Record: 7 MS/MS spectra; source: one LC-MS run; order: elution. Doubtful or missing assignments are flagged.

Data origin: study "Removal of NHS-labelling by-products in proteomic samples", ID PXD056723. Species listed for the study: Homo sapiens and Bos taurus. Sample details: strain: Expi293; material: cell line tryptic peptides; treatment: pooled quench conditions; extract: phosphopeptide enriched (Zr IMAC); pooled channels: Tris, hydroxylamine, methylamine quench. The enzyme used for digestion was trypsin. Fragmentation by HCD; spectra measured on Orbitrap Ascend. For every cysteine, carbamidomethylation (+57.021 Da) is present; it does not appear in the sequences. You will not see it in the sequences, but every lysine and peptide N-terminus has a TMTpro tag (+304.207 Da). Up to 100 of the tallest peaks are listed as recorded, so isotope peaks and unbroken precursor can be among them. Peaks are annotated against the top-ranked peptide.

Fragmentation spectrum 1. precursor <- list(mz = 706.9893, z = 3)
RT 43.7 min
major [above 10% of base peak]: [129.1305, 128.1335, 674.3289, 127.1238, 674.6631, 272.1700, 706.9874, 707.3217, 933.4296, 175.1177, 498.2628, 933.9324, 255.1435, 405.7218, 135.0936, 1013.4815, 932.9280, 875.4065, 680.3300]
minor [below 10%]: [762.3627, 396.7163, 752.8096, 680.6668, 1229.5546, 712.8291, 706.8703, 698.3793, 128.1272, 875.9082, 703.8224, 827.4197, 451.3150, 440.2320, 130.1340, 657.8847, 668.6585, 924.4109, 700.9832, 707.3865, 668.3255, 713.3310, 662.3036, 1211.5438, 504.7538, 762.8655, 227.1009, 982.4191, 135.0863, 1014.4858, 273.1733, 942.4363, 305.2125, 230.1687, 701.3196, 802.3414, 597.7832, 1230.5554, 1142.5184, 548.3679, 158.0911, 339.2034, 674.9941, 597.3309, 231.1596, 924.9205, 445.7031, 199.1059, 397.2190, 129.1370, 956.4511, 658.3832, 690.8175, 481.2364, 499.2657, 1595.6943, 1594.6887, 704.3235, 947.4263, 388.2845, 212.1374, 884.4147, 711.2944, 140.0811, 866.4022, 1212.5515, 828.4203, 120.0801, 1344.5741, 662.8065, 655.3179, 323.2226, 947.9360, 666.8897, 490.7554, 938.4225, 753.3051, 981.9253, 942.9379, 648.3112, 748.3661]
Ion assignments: immonium F = 120.0801; tag reporter = 127.1238; tag reporter = 128.1272; tag reporter = 128.1335; tag reporter = 129.1305; tag reporter = 129.1370; tag reporter = 130.1340; y1-NH3 = 158.0911; y1 = 175.1177; int(PE-CO) = 199.1059; int(PE) = 227.1009; b1++ = 231.1596; y2-NH3 = 255.1435; y2 = 272.1700; y2 isotope = 273.1733; cleaved tag = 305.2125; b3-H3PO4++ = 339.2034; b4-H3PO4++ = 396.7163; b4-H3PO4++ isotope = 397.2190; b5-H3PO4++ = 440.2320; b4++ = 445.7031; y4-NH3 = 481.2364; y4 = 498.2628; y4 isotope = 499.2657; b6-H3PO4++ = 504.7538; y5 = 597.3309; b8-H3PO4++ = 597.7832; b9-H3PO4++ = 662.3036; b9-H3PO4++ isotope = 662.8065; p-H3PO4+++ = 674.3289; p-H3PO4+++ isotope = 674.6631; p-H3PO4+++ 2nd isotope = 674.9941; y6 = 698.3793; p-H2O+++ = 700.9832; p-H2O+++ isotope = 701.3196; p+++ = 706.9874; p+++ isotope = 707.3217; b9++ = 711.2944; b10-H3PO4++ = 712.8291; b10-H3PO4++ isotope = 713.3310; b10-H2O++ = 752.8096; b10-H2O++ isotope = 753.3051; b11-H3PO4++ = 762.3627; b11-H3PO4++ isotope = 762.8655; b11-H2O++ = 802.3414; y7 = 827.4197; y7 isotope = 828.4203; b13-H3PO4++ = 875.4065; b13-H3PO4++ isotope = 875.9082; y8 = 956.4511; y9 = 1013.4815; y9 isotope = 1014.4858; y10 = 1142.5184; y11-H2O = 1211.5438; y11-H2O isotope = 1212.5515; y11 = 1229.5546; y11 isotope = 1230.5554; y12 = 1344.5741
Peptide call: RFS(+79.97)DSEGEETVPEPR
How sure: 0.95
Theoretical neutral mass: 2117.9591 Da | Share of listed intensity explained: 78% | Taxon: Homo sapiens

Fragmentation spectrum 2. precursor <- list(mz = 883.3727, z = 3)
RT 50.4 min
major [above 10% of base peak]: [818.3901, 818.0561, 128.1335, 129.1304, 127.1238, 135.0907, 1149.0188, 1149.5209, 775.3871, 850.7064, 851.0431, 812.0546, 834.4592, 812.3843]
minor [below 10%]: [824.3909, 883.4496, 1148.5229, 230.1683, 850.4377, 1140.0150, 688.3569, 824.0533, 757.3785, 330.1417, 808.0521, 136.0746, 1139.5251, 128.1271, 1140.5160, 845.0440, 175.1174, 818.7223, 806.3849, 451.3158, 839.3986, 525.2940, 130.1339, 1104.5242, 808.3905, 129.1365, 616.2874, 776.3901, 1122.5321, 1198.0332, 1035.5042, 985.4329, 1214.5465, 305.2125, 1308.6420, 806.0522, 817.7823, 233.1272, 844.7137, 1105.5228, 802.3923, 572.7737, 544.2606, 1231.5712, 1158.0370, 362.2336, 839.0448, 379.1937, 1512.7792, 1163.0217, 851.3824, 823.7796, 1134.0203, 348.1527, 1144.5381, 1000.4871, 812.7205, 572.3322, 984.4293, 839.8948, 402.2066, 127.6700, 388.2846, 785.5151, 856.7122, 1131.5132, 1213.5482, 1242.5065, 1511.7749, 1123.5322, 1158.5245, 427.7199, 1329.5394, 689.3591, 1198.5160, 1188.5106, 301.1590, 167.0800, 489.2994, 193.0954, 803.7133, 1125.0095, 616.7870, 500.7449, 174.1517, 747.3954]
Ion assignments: tag reporter = 127.1238; tag reporter = 128.1271; tag reporter = 128.1335; tag reporter = 129.1304; tag reporter = 129.1365; tag reporter = 130.1339; immonium Y = 136.0746; y1 = 175.1174; y3-H3PO4 = 301.1590; cleaved tag = 305.2125; b1 = 362.2336; y4-H3PO4 = 402.2066; b2 = 525.2940; b3 = 688.3569; b3 isotope = 689.3591; a4 = 747.3954; b4-H2O = 757.3785; b4 = 775.3871; b4 isotope = 776.3901; b6 = 1035.5042; b7-H2O = 1104.5242; b7-H2O isotope = 1105.5228; b7 = 1122.5321; b7 isotope = 1123.5322; b21-H3PO4++ = 1188.5106; y13-H3PO4 = 1242.5065; b9 = 1308.6420; y14-H3PO4 = 1329.5394
Peptide call: GYYSPYSVSGSGSTAGS(+79.97)RTGS(+79.97)R
How sure: 0.35
Other candidates: GYYSPYSVSGSGS(+79.97)TAGSRTGS(+79.97)R (0.20); GYYSPYSVSGS(+79.97)GSTAGSRTGS(+79.97)R (0.15); GYYSPYSVSGSGST(+79.97)AGSRTGS(+79.97)R (0.10)
The site of the modification is ambiguous.

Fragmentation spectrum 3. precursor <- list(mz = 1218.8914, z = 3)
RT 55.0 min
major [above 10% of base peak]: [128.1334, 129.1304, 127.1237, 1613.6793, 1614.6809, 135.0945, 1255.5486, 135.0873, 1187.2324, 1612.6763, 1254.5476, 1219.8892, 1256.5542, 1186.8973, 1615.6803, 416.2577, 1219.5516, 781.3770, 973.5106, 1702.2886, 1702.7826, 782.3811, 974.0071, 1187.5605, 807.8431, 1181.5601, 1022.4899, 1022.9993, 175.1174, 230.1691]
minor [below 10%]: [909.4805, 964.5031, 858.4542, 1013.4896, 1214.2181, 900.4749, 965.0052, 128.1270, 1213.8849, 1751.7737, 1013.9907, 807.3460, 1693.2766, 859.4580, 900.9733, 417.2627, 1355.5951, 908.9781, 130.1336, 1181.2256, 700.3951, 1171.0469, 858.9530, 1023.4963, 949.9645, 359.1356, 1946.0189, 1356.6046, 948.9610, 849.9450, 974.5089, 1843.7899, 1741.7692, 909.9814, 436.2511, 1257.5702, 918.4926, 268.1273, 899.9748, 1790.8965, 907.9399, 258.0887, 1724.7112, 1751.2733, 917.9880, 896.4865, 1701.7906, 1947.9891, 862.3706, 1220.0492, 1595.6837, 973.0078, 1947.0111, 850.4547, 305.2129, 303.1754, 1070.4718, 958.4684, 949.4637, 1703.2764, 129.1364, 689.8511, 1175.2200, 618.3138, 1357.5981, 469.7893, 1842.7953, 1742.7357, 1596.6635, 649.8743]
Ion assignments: tag reporter = 127.1237; tag reporter = 128.1270; tag reporter = 128.1334; tag reporter = 129.1304; tag reporter = 129.1364; tag reporter = 130.1336; y1 = 175.1174; y2 = 303.1754; cleaved tag = 305.2129; int(PCT) = 359.1356; y3 = 416.2577; y3 isotope = 417.2627; b1 = 436.2511; y5 = 618.3138; b7-NH3++ = 689.8511; y6 = 781.3770; y6 isotope = 782.3811; b11-H3PO4++ = 858.4542; b11-H3PO4++ isotope = 858.9530; b11-H3PO4++ 2nd isotope = 859.4580; b12-H3PO4++ = 908.9781; b12-H3PO4++ isotope = 909.4805; b12-H3PO4++ 2nd isotope = 909.9814; b12-H2O++ = 948.9610; b12-H2O++ isotope = 949.4637; b12-H2O++ 2nd isotope = 949.9645; b13-H3PO4++ = 973.0078; y9 = 1070.4718; y11 = 1254.5476; y11 isotope = 1255.5486; y11 2nd isotope = 1256.5542; y12 = 1355.5951; y12 isotope = 1356.6046; y12 2nd isotope = 1357.5981; y14 = 1612.6763
Peptide call: MKSSS(+79.97)SVTTSETQPCTPSSSDYSDLQR
How sure: 0.20
Other candidates: MKSSSS(+79.97)VTTSETQPCTPSSSDYSDLQR (0.20); MKSS(+79.97)SSVTTSETQPCTPSSSDYSDLQR (0.15); MKSSSSVTTS(+79.97)ETQPCTPSSSDYSDLQR (0.15)
The site of the modification is ambiguous.

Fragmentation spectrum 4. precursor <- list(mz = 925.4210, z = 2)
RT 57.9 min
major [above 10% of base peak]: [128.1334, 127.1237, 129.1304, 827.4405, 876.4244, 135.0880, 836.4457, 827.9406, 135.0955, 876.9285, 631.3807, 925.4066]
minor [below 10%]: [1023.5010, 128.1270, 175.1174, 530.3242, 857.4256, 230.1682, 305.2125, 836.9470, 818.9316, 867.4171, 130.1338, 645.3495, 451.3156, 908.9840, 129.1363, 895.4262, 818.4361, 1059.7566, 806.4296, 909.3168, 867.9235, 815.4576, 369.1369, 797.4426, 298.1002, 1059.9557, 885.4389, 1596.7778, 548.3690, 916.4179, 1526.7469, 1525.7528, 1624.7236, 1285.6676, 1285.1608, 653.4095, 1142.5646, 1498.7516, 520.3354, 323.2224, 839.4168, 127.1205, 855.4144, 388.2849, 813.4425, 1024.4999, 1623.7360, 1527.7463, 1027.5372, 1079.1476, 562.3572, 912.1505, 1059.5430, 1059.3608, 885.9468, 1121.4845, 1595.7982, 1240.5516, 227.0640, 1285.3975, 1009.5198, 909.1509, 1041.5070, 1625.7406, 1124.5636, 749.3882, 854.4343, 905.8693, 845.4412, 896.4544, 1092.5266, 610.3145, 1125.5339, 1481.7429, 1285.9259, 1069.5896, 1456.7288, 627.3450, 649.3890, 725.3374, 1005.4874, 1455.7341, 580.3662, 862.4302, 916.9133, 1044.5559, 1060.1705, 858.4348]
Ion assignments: tag reporter = 127.1205; tag reporter = 127.1237; tag reporter = 128.1270; tag reporter = 128.1334; tag reporter = 129.1304; tag reporter = 129.1363; tag reporter = 130.1338; y1 = 175.1174; cleaved tag = 305.2125; y4 = 530.3242; b2 = 562.3572; y5-H2O = 627.3450; b3-H3PO4 = 631.3807; y5 = 645.3495; y7-H2O = 839.4168; y7 = 857.4256; y7 isotope = 858.4348; p-H3PO4++ = 876.4244; p-H3PO4++ isotope = 876.9285; b5-H3PO4 = 895.4262; p-H2O++ = 916.4179; p-H2O++ isotope = 916.9133; y9-H3PO4 = 1023.5010; y9-H3PO4 isotope = 1024.4999; y9 = 1121.4845
Peptide call: TRS(+79.97)PS(+79.97)PDDILER
How sure: 0.99
Theoretical neutral mass: 1848.8345 Da | Share of listed intensity explained: 57% | Taxon: Homo sapiens

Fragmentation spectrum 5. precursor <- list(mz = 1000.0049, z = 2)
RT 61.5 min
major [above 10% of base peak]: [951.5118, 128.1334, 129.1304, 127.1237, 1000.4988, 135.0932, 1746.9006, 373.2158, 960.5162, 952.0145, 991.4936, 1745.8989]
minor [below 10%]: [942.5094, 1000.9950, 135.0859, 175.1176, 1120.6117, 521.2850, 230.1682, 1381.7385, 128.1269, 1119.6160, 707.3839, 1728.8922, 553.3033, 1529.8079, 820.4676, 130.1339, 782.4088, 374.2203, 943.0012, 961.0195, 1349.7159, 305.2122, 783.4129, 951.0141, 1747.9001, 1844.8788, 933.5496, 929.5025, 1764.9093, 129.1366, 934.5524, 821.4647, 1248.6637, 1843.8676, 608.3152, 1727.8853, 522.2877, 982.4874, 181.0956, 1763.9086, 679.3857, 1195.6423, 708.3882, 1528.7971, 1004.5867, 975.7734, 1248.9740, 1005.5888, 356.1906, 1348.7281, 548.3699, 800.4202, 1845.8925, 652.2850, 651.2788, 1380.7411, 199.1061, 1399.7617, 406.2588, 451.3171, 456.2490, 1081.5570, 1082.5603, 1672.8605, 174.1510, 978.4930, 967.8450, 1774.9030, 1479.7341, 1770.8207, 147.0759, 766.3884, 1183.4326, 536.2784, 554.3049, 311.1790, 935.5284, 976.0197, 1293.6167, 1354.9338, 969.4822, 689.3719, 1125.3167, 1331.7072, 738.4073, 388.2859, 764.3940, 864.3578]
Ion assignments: tag reporter = 127.1237; tag reporter = 128.1269; tag reporter = 128.1334; tag reporter = 129.1304; tag reporter = 129.1366; tag reporter = 130.1339; y1 = 175.1176; cleaved tag = 305.2122; y3-NH3 = 356.1906; y3 = 373.2158; y3 isotope = 374.2203; b1 = 406.2588; y4-H3PO4 = 456.2490; b2 = 521.2850; b2 isotope = 522.2877; y5-H3PO4 = 553.3033; y5-H3PO4 isotope = 554.3049; b3 = 608.3152; y5 = 651.2788; a4 = 679.3857; b4-H2O = 689.3719; b4 = 707.3839; b4 isotope = 708.3882; y7-H3PO4 = 782.4088; y7-H3PO4 isotope = 783.4129; b5 = 820.4676; b5 isotope = 821.4647; b6 = 933.5496; b6 isotope = 934.5524; p-H3PO4++ = 951.0141; p-NH3++ = 991.4936; b7 = 1004.5867; b7 isotope = 1005.5888; y10-H3PO4 = 1081.5570; y10-H3PO4 isotope = 1082.5603; b8 = 1119.6160; b10 = 1348.7281; y13-H3PO4 = 1380.7411; b12-H3PO4 = 1528.7971
Peptide call: TDSVIIADQTPT(+79.97)PTR
How sure: 0.99
Theoretical neutral mass: 1997.9995 Da | Share of listed intensity explained: 46%

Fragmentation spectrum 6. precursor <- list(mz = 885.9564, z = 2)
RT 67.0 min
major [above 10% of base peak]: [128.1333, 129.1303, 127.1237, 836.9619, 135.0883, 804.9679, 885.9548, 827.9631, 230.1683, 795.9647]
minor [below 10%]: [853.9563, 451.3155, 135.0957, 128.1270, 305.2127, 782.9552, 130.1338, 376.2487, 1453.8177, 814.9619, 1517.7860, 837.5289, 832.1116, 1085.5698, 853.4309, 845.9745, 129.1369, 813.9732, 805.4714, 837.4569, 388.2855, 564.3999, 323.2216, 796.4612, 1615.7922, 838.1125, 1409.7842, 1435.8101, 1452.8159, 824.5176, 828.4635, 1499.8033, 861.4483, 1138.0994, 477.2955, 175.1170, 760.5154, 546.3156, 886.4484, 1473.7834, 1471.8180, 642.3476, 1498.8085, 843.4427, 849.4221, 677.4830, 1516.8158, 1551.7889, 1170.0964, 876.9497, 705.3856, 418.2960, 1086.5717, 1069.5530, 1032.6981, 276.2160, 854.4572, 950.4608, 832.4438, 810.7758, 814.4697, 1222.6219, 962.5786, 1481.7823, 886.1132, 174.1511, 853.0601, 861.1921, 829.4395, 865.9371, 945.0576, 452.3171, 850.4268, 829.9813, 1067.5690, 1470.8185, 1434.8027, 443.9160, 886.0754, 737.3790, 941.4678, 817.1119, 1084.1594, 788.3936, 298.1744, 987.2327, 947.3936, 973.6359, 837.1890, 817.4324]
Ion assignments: tag reporter = 127.1237; tag reporter = 128.1270; tag reporter = 128.1333; tag reporter = 129.1303; tag reporter = 129.1369; tag reporter = 130.1338; cleaved tag = 305.2127; b1 = 376.2487; y1 = 451.3155; y1 isotope = 452.3171; b2 = 477.2955; b3-H3PO4 = 546.3156; y2 = 564.3999; y3 = 677.4830; y4-CH4SO = 760.5154; y4 = 824.5176; p-H3PO4++ = 836.9619; p-H3PO4++ isotope = 837.4569; b6-H3PO4 = 849.4221; b6-H3PO4 isotope = 850.4268; p-CH4SO++ = 853.9563; p-CH4SO++ isotope = 854.4572; p-H2O++ = 876.9497; p++ = 885.9548; p++ isotope = 886.4484; b6 = 947.3936; y6-CH4SO = 962.5786; b9-H3PO4 = 1222.6219
Peptide call: ATS(+79.97)TSDM(+15.99)LLK
How sure: 0.60
Other candidates: ATSTS(+79.97)DM(+15.99)LLK (0.25); ATST(+79.97)SDM(+15.99)LLK (0.10)
The site of the modification is ambiguous.

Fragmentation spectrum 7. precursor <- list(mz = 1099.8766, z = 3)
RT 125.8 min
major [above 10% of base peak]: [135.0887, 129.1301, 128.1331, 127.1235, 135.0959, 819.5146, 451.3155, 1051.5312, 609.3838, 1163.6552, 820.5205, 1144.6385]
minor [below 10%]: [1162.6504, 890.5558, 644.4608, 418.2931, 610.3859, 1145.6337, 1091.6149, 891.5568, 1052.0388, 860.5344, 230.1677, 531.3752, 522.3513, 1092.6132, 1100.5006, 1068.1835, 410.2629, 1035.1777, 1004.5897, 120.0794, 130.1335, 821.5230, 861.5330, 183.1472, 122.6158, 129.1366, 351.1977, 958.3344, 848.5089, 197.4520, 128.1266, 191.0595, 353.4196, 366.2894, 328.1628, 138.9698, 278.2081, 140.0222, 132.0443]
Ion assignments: immonium F = 120.0794; tag reporter = 127.1235; tag reporter = 128.1266; tag reporter = 128.1331; tag reporter = 129.1301; tag reporter = 129.1366; tag reporter = 130.1335; y5++ = 410.2629; b1 = 418.2931; y1 = 451.3155; y2 = 522.3513; b2 = 531.3752; y3 = 609.3838; y3 isotope = 610.3859; b3 = 644.4608; y5 = 819.5146; y5 isotope = 820.5205; y5 2nd isotope = 821.5230; b5 = 860.5344; b5 isotope = 861.5330; y6 = 890.5558; y6 isotope = 891.5568; b7 = 1004.5897; b8 = 1091.6149; b8 isotope = 1092.6132; b9-H2O = 1144.6385; b9-H2O isotope = 1145.6337; b9 = 1162.6504; b9 isotope = 1163.6552
Peptide call: LILTDSGSAPTFCS(+79.97)DDEDVAPLSAK
How sure: 0.70
Other candidates: LILTDSGSAPT(+79.97)FCSDDEDVAPLSAK (0.20)
The site of the modification is ambiguous.
Taxon: Homo sapiens